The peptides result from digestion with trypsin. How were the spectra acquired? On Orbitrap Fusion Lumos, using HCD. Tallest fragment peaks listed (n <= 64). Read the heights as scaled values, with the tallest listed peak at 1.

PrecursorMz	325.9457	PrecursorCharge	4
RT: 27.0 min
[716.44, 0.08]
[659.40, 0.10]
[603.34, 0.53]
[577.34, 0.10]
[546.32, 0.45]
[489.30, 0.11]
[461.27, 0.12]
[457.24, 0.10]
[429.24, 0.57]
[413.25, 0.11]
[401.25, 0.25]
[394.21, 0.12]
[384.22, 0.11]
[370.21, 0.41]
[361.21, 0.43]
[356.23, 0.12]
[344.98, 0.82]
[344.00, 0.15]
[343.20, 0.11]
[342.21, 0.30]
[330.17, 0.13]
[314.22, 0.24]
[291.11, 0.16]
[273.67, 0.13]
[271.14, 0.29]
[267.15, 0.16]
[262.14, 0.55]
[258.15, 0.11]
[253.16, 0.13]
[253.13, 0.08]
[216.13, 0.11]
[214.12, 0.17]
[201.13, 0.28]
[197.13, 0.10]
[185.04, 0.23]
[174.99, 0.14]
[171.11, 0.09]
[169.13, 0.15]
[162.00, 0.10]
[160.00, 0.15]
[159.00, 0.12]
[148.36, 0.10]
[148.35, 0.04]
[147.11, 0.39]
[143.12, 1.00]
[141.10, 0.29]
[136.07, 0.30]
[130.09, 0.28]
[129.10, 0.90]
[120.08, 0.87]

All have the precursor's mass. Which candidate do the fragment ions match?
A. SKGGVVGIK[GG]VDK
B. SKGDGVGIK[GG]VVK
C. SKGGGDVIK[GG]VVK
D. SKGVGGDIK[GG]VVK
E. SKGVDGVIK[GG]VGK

Answer: A (SKGGVVGIK[GG]VDK). Per candidate, the matched b and y ions number 8 for A, 2 for B, 3 for C, 3 for D and 2 for E.

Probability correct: 0.99
Fragment assignments: [(129.10, "y1-H2O"), (130.09, "y1-NH3"), (147.11, "y1"), (214.12, "int. GGV"), (216.13, "b2"), (262.14, "y2"), (330.17, "b4"), (342.21, "int. KGGV"), (361.21, "y3"), (401.25, "a5"), (413.25, "int. GIK[GG]"), (429.24, "b5"), (457.24, "int. K[GG]VD"), (603.34, "y4"), (716.44, "y5")]